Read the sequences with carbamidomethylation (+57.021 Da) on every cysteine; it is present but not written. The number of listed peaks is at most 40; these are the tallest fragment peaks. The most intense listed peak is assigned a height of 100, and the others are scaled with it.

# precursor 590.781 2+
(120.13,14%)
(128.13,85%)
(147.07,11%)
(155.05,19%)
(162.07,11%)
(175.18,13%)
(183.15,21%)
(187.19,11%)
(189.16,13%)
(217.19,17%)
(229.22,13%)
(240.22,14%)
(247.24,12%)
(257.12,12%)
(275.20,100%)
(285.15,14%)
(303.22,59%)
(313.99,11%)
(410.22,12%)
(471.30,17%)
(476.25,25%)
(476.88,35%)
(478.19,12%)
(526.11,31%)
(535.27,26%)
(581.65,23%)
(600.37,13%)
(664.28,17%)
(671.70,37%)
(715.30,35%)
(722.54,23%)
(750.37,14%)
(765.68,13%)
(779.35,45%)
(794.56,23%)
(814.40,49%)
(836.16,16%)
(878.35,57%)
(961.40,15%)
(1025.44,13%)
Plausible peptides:
#1 [+42.0106]-IFVDEGPSM[+15.9949]K, medium, 75%
Annotated peaks:
immonium F 120.13
a1 128.13
y1 147.07
a2 275.20
b2-18 285.15
b2 303.22
y4 478.19
y5 535.27
precursor-18(2+) 581.65
y6 664.28
y7 779.35
y8 878.35
y9 1025.44

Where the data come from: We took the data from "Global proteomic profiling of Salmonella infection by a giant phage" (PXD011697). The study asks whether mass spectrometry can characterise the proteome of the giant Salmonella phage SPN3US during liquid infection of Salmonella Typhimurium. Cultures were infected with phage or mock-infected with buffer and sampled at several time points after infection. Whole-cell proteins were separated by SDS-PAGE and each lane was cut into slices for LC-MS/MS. Sample details: organism: Salmonella enterica serovar Typhimurium; material: cells; medium: M9CA medium with glucose. For digestion, trypsin was used. Recorded on Orbitrap Fusion Lumos. Fragment m/z values are accurate only to about 0.5.